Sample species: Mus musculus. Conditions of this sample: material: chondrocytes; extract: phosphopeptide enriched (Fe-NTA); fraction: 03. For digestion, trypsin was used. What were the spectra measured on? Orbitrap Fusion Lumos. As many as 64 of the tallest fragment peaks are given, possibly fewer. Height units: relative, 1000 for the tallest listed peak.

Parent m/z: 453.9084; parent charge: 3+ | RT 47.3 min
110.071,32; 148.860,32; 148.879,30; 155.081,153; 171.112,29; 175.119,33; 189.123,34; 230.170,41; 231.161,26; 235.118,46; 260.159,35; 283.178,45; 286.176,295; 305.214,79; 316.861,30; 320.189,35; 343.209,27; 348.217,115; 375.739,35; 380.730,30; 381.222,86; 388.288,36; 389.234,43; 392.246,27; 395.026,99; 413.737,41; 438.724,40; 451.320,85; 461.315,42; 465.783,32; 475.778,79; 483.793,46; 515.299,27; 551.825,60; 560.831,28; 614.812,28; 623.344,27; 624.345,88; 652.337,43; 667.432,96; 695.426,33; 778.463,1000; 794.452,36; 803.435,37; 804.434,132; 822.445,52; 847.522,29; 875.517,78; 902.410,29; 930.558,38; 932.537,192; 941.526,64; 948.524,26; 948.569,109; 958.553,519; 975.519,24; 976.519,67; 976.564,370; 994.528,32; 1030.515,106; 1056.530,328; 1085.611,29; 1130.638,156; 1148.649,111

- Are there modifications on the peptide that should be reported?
  Yes, the peptide is modified: a TMTpro tag on the N-terminus and phosphorylation on T4.

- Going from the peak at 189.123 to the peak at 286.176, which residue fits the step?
  Measured gap 97.053 versus residue mass 97.053: a match to proline (P).

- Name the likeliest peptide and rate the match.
  [TMTpro]-RPHT[Phospho]PTPGI
Estimated confidence: 99%
Other candidates: nothing close

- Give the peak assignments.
  778.46 (b4-H3PO4), 976.56 (b6-H3PO4), 1056.53 (b6-H2O), 286.18 (y3), 1130.64 (b8-H3PO4), 155.08 (internal PG), 348.22 (b3++), 667.43 (a3), 305.21 (cleaved tag), 875.52 (b5-H3PO4), 235.12 (internal PH), 461.32 (b1), 438.72 (b4++), 189.12 (y2), 695.43 (b3), 110.07 (H immonium), 171.11 (y2-H2O), 614.81 (b8++), 231.16 (b1++)

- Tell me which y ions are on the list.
  y2 and y3.